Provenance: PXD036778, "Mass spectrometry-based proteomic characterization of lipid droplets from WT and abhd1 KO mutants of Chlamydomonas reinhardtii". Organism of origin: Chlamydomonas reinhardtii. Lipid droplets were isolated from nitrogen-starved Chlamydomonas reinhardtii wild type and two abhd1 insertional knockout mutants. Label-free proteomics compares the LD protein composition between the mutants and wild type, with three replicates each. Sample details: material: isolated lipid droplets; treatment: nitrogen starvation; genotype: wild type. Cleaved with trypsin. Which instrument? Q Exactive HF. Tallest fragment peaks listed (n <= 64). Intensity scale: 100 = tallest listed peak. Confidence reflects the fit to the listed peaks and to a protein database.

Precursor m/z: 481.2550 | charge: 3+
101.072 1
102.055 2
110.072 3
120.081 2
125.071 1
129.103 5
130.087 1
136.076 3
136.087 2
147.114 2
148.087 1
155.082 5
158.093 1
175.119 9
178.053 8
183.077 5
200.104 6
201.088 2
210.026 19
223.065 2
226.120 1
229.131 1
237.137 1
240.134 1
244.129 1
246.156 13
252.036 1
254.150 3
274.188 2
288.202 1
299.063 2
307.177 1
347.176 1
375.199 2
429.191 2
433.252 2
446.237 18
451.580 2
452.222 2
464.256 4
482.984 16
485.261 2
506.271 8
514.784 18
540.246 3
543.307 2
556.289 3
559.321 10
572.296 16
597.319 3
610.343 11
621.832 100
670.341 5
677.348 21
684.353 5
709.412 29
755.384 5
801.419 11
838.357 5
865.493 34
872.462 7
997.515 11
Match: AQVDRANQLAEAR
Posterior probability: 0.99
Alternative assignments: n/a
Theoretical neutral mass: 1440.7433 Da
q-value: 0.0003
Matched peaks: 101.072 immonium Q | 102.055 immonium E | 158.093 y1-NH3 | 175.119 y1 | 183.077 b2-NH3 | 200.104 b2 | 201.088 AE internal | 229.131 y2-NH3 | 246.156 y2 | 375.199 y3 | 446.237 y4 | 506.271 y9-NH3^2 | 514.784 y9^2 | 559.321 y5 | 572.296 y10^2 | 621.832 y11^2 | 677.348 y12-NH3^2 | 755.384 b7 | 801.419 y7 | 872.462 y8